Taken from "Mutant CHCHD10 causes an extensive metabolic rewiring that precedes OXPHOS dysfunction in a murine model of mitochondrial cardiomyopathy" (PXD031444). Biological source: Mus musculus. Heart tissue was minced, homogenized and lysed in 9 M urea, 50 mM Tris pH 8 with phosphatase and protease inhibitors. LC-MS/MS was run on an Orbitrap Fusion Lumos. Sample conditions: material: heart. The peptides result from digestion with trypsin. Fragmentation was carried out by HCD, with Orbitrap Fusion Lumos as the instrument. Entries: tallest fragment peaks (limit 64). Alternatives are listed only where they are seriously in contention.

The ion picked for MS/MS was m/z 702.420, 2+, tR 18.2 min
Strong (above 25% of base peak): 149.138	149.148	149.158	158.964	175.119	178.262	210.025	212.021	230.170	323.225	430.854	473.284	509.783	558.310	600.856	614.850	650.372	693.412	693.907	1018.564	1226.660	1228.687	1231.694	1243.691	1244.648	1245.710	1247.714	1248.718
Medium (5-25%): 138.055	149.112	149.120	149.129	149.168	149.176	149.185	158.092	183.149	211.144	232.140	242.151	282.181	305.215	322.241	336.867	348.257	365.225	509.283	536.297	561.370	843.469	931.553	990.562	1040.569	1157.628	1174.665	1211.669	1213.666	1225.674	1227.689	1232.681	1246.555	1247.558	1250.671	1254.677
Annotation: 175.12 is y(1) +R; 232.14 is y(2) +G; 473.28 is y(4) +LQ; 843.47 is y(7) +LQE; 561.37 is b(2) +QK(tmtpro); 931.55 is b(5) +LQE; 158.09 is y(1)-NH3; 693.41 is p-H2O++; 693.91 is p-NH3++; 305.22 is tag ion
Best match: QK(tmtpro)LQELQGR 0.55
Measured neutral mass: 1402.825 Da